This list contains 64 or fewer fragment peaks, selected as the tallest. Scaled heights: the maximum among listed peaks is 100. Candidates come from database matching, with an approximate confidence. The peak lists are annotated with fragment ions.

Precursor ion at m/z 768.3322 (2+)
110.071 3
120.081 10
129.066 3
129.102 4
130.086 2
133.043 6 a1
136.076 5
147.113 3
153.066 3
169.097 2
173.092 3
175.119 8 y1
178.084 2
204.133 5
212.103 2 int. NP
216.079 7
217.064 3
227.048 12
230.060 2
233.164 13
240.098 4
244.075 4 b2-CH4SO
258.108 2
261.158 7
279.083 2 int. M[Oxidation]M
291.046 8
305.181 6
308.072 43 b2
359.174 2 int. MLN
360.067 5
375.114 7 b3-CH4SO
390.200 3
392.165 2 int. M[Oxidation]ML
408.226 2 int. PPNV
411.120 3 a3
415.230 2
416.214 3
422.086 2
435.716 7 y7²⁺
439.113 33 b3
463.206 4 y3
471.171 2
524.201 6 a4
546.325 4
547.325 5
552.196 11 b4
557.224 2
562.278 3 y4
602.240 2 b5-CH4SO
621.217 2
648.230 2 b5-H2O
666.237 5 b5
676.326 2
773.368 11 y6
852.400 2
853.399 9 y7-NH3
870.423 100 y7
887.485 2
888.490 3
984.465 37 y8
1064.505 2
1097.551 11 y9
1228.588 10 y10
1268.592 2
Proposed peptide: C[Carbamidomethyl]M[Oxidation]MLNPPNVC[Carbamidomethyl]QR (secure)
Monoisotopic mass: 1534.6513 Da
Precursor error: -0.9 ppm
Intensity explained: 69%
Bonds covered: 8 of 11
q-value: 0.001
Precursor neutral mass: 1534.650 Da
Stretches of unproven order: C1-M2, P7-N8, C10-Q11

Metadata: The proteins underwent trypsin digestion. The fragmentation method was HCD, and the measurements were made on Q Exactive.